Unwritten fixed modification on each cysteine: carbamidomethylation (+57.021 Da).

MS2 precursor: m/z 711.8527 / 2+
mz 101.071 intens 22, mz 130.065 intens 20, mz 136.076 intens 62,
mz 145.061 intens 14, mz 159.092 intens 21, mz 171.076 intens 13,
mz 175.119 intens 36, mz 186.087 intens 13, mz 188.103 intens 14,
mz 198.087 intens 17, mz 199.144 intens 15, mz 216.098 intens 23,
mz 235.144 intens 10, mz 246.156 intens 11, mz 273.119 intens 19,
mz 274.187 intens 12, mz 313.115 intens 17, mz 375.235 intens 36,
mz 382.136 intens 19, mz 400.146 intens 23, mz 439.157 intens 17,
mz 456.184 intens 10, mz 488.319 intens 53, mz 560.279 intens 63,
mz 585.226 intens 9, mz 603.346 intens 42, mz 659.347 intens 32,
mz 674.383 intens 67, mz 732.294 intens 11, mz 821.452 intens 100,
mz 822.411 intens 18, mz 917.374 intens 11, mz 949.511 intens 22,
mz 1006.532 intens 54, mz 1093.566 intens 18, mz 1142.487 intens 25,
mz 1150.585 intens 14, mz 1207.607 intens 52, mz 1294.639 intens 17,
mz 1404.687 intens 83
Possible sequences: {"QSGGSGQFADITVR": "near certain, 99%"}
Elemental formula: C59H95N19O22; Precursor mass error: +0.7 ppm; Matched intensity: 64%; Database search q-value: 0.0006; Neutral mass: 1421.691 Da
Annotation:
y(7)+: 821.452
y(6)+: 674.383
y(9)+: 1006.532
y(4)+: 488.319
y(12)+: 1207.607
y(5)+: 603.346
y(1)+: 175.119
y(3)+: 375.235
b(5)-NH3+: 400.146
b(2)+: 216.098
y(8)+: 949.511
a(1)+: 101.071
b(3)+: 273.119
y(10)+: 1093.566
y(13)+: 1294.639
b(4)-NH3+: 313.115
b(2)-H2O+: 198.087
y(11)+: 1150.585
a(2)+: 188.103
internal SG: 145.061
internal GQ: 186.087
y(2)+: 274.187
b(10)-H2O+: 917.374
b(8)-NH3+: 732.294
b(6)-H2O+: 456.184
b(7)-NH3+: 585.226

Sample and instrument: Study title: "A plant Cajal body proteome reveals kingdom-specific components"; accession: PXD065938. The material is from Nicotiana benthamiana. The protein sample was treated with trypsin for digestion. Fragments with a clear isotope pattern were recalculated as singly charged ions.